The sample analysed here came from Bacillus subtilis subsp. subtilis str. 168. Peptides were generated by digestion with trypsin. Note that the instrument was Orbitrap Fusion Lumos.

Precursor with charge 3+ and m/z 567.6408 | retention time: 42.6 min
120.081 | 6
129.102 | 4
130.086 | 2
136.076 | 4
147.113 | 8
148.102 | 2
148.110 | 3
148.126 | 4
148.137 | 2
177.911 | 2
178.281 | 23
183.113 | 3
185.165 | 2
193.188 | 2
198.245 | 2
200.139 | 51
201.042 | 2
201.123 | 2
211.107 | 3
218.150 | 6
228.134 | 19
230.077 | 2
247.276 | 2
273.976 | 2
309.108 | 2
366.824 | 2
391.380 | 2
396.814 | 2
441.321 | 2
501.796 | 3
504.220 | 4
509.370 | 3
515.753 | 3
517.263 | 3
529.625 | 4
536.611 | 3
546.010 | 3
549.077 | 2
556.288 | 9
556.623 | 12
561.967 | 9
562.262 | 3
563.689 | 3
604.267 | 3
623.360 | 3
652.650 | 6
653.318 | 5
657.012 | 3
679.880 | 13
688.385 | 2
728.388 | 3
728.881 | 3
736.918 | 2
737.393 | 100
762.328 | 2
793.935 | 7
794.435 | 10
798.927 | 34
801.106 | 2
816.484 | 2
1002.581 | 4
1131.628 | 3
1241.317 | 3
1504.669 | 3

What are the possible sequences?
NLDNIESVKEDILAK
Reliability: 0.99

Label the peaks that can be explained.
147.11 (y_1), 218.15 (y_2), 688.39 (y_6), 816.48 (y_7), 1002.58 (y_9), 501.80 (y_9^2), 1131.63 (y_10), 679.88 (y_12^2), 737.39 (y_13^2), 793.94 (y_14^2), 529.63 (y_14^3), 228.13 (b_2), 129.10 (y_1-H2O), 130.09 (y_1-NH3), 201.12 (y_2-NH3), 728.39 (y_13-H2O^2), 728.88 (y_13-NH3^2), 211.11 (b_2-NH3), 200.14 (a_2), 561.97 (precursor-NH3^3), 230.08 (internal-DN), 794.44 (y_14^2 isotope)